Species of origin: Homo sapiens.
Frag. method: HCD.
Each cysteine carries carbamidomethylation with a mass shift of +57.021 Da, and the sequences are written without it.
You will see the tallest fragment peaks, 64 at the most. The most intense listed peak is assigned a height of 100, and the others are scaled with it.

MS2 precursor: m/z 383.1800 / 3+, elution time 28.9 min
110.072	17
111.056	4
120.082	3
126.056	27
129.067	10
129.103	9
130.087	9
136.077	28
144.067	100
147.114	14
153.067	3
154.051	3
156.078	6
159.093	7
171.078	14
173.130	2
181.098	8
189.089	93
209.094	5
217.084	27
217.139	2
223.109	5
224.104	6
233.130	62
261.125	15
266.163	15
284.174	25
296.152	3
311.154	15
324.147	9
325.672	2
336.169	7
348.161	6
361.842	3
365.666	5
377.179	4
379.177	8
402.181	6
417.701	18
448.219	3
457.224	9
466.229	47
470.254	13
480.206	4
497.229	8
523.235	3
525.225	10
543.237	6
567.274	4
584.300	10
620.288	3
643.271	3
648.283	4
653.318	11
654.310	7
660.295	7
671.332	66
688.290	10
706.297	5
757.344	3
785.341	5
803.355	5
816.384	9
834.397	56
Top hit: DTPYSNWHK
Estimated confidence: 0.99
Competing matches: n/a
Modifications: none | Theoretical neutral mass: 1146.5094 Da | Mass error: +7.6 ppm | Bond coverage: 7 of 8 | Protein: Complement component C1q receptor (CD93, Q9NPY3) | Species: Homo sapiens | Residues whose order the peaks leave open: D1-T2
Interpreted peaks: 147.114 y1 | 284.174 y2 | 470.254 y3 | 584.300 y4 | 671.332 y5 | 336.169 y5^2+ | 834.397 y6 | 417.701 y6^2+ | 466.229 y7^2+ | 311.154 y7^3+ | 217.084 b2 | 129.103 y1-H2O | 130.087 y1-NH3 | 266.163 y2-H2O | 567.274 y4-NH3 | 653.318 y5-H2O | 654.310 y5-NH3 | 816.384 y6-H2O | 457.224 y7-H2O^2+ | 189.089 a2 | 377.179 precursor-H2O^3+ | 233.130 int(PY-CO) | 261.125 int(PY) | 296.152 int(WH-CO) | 324.147 int(WH) | 348.161 int(PYS) | 525.225 int(SNWH) | 648.283 int(PYSNW) | 785.341 int(PYSNWH) | 110.072 H immonium | 136.077 Y immonium | 159.093 W immonium